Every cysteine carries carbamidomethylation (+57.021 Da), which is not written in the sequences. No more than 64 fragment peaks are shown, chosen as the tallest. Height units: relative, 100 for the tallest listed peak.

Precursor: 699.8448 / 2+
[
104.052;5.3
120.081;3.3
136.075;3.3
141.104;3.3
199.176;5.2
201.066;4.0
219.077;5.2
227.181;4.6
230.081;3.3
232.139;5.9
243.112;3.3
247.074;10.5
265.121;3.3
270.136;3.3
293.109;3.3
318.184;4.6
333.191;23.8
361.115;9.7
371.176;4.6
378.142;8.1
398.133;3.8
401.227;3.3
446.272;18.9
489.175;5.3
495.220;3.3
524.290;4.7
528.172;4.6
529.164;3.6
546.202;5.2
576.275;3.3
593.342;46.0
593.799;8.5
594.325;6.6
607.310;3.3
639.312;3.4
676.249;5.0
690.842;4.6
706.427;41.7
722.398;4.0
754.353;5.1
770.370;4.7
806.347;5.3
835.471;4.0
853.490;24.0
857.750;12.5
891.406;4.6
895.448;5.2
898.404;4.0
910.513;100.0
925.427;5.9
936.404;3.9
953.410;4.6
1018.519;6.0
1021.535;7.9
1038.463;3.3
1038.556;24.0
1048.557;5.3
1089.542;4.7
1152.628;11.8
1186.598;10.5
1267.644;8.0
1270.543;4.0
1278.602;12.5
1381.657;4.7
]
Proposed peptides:
1. MDNQGFLFITGR (confidence 99%)
Formula: C62H95N17O18S | Error: -0.8 ppm | Share of listed intensity explained: 67% | Bond coverage: 10 of 11 | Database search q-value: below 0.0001 | Neutral mass: 1397.675 Da | Stretches of unproven order: G11-R12
Ion assignments:
[
104.052;5.3 M immonium
120.081;3.3 F immonium
136.075;3.3 ?
141.104;3.3 ?
199.176;5.2 ?
201.066;4.0 ?
219.077;5.2 a(2)
227.181;4.6 ?
230.081;3.3 ?
232.139;5.9 y(2)
243.112;3.3 ?
247.074;10.5 b(2)
265.121;3.3 ?
270.136;3.3 ?
293.109;3.3 ?
318.184;4.6 ?
333.191;23.8 y(3)
361.115;9.7 b(3)
371.176;4.6 ?
378.142;8.1 ?
398.133;3.8 ?
401.227;3.3 ?
446.272;18.9 y(4)
489.175;5.3 b(4)
495.220;3.3 ?
524.290;4.7 ?
528.172;4.6 ?
529.164;3.6 b(5)-NH3
546.202;5.2 b(5)
576.275;3.3 ?
593.342;46.0 y(5)
593.799;8.5 ?
594.325;6.6 ?
607.310;3.3 ?
639.312;3.4 ?
676.249;5.0 b(6)-NH3
690.842;4.6 parent-H2O++
706.427;41.7 y(6)
722.398;4.0 ?
754.353;5.1 ?
770.370;4.7 ?
806.347;5.3 b(7)
835.471;4.0 y(7)-H2O
853.490;24.0 y(7)
857.750;12.5 ?
891.406;4.6 ?
895.448;5.2 ?
898.404;4.0 ?
910.513;100.0 y(8)
925.427;5.9 a(8)
936.404;3.9 b(8)-NH3
953.410;4.6 b(8)
1018.519;6.0 ?
1021.535;7.9 y(9)-NH3
1038.463;3.3 ?
1038.556;24.0 y(9)
1048.557;5.3 ?
1089.542;4.7 ?
1152.628;11.8 y(10)
1186.598;10.5 ?
1267.644;8.0 y(11)
1270.543;4.0 ?
1278.602;12.5 ?
1381.657;4.7 ?
]

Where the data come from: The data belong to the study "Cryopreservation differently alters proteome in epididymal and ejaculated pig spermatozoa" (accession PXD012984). In terms of species, the sample is from Sus scrofa domesticus. The sample: material: spermatozoa. Protein cleavage by trypsin. Instrument used: TripleTOF 5600.